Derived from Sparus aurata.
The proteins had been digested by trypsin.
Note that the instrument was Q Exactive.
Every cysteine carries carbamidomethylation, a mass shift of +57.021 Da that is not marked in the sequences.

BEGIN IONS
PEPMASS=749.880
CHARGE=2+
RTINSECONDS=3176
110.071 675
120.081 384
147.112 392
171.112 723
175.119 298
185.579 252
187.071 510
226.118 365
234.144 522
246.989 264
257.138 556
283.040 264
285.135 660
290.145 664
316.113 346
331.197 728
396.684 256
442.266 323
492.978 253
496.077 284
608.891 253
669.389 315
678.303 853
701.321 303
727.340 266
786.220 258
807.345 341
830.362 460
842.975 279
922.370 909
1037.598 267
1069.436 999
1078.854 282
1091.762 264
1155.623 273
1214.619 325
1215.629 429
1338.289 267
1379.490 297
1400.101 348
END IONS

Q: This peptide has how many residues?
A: Its length is 13 residues.

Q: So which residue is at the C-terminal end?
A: Lysine, K.

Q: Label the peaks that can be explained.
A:
- 331.197: y3
- 110.071: imm(H)
- 285.135: b2
- 257.138: a2
- 234.144: y2
- 830.362: b7
- 1215.629: y11 13C
- 147.112: y1
- 120.081: imm(F)
- 1214.619: y11
- 669.389: y6
- 701.321: b6

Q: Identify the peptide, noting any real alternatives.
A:
1. HFSSLEEPQIPSK - 0.99
Likely also present: LGEEFDETTADDR (2+), giving b2 171.112, y1 175.119, y2 290.145, y6 678.303, y7 807.345, y8 922.370, y9 1069.436